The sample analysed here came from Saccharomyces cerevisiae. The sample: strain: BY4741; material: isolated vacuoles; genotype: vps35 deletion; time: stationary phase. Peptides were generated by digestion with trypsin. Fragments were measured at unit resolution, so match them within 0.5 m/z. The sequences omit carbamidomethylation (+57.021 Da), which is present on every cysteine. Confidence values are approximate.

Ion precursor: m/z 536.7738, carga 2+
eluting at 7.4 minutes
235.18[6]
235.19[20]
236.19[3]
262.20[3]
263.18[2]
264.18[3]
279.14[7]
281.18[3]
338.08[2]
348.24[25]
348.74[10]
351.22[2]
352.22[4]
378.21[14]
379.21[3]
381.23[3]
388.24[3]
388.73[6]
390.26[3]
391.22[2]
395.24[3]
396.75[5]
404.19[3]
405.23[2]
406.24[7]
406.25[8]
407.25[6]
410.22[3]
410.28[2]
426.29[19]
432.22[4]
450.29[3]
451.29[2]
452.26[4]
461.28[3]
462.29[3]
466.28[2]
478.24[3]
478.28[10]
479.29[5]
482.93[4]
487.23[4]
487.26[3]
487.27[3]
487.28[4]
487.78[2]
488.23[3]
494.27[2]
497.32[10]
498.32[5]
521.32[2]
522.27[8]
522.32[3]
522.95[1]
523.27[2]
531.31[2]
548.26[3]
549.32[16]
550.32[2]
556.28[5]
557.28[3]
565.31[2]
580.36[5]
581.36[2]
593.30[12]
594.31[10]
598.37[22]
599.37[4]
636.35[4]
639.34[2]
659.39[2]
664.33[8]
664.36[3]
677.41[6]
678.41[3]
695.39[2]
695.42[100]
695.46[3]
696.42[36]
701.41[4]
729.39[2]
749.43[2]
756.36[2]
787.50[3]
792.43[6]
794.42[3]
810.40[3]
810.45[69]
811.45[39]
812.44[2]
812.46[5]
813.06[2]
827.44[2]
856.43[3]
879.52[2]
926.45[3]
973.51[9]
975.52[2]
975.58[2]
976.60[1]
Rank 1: VYDPTAHAAK (very high)
Modified residues: none | Formula: C48H73N13O15 | Precursor error: -1.7 ppm | Matched intensity: 53% | Bond coverage: 7 of 9 | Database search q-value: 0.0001 | Source protein: Probable diacetyl reductase [(R)-acetoin forming] 2 (BDH2, P39713) | Residues: 237-246 | Organism: Saccharomyces cerevisiae | Measured neutral mass: 1071.533 Da
Marked peaks:
y(7)+: 695.42
y(8)+: 810.45
y(8)+ M+1: 811.45
y(7)++: 348.24
y(6)+: 598.37
a(2)+: 235.19
y(4)+: 426.29
b(3)+: 378.21
y(9)-H2O++: 478.28
y(5)+: 497.32
y(9)+: 973.51
y(7)-H2O+: 677.41
y(8)-H2O+: 792.43
y(6)-H2O+: 580.36
y(5)+ M+1: 498.32
y(6)+ M+1: 599.37
b(3)+ M+1: 379.21
b(9)+: 926.45